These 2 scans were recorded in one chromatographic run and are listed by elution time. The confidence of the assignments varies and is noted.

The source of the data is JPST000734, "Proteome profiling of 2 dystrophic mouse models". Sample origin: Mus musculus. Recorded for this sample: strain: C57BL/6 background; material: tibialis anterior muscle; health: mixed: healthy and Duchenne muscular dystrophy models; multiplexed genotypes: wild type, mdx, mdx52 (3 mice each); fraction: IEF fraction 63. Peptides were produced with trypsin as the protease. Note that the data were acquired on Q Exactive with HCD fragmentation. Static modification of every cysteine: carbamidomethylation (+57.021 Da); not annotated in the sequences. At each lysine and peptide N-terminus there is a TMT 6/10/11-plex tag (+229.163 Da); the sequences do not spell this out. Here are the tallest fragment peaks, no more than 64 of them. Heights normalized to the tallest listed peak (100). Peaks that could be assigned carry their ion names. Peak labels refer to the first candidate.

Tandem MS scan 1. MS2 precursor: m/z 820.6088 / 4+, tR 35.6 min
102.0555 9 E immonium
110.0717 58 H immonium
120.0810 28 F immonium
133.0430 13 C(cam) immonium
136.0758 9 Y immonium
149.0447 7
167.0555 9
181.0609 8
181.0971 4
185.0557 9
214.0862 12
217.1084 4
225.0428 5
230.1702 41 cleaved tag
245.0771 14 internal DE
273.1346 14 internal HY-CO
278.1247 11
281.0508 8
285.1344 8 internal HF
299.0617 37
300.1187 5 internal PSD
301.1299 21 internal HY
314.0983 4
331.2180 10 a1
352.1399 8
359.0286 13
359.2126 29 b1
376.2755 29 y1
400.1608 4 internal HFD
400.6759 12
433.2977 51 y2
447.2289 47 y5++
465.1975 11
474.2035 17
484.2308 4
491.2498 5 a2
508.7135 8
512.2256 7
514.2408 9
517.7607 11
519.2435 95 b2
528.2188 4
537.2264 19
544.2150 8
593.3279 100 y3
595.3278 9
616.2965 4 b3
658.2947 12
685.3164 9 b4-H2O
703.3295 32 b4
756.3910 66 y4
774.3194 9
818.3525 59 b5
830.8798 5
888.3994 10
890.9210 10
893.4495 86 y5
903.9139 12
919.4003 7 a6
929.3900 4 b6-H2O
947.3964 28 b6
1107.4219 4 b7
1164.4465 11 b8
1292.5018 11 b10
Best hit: ECPSDECGAGVFM(+15.99)GSHFDRHYCGK picked at isotope +2
Confidence: 85%

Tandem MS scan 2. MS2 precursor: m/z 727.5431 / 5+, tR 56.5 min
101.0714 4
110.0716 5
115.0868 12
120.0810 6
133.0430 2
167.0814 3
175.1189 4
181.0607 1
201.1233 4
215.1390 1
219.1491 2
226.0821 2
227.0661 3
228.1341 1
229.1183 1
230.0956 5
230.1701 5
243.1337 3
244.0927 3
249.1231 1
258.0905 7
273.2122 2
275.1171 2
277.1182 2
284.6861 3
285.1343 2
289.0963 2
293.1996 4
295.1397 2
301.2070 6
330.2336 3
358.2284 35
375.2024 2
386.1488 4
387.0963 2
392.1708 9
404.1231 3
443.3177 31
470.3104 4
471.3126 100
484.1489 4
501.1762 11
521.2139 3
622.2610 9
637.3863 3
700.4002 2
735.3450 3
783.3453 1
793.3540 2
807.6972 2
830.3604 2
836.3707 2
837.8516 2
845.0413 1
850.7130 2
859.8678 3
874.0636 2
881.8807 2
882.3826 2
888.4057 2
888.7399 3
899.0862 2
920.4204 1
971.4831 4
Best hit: none found